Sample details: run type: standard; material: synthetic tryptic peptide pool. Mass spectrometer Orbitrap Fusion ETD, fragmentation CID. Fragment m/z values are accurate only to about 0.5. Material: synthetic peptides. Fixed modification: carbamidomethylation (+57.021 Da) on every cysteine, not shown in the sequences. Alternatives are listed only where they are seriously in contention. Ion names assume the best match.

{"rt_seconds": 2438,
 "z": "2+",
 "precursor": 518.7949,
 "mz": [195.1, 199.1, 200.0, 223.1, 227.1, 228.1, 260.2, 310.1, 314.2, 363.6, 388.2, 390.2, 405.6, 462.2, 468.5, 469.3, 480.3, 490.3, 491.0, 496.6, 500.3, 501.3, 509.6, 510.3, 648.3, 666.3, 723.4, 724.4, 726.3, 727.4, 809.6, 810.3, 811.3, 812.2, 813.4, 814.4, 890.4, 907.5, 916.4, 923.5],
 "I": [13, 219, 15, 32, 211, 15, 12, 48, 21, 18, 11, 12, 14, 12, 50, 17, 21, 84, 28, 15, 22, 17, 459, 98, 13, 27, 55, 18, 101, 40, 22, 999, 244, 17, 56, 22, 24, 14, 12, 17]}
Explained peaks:
480.3: y4
666.3: y5 +W
723.4: y6 +G
810.3: y7 +S
227.1: b2 +LI
314.2: b3 +S
890.4: b8
199.1: a2
509.6: precursor-H2O++
724.4: y6 M+1
811.3: y7 M+1
Ranked matches:
1) LISGWGYLK (99%)
Mods: none | Precursor error: -0.1 ppm | Share of listed intensity explained: 73% | Cleavages seen: 5 of 8 | Measured neutral mass: 1035.575 Da | Specificity: one end was not made by the enzyme | Order not fixed by the main ion series: G6-L8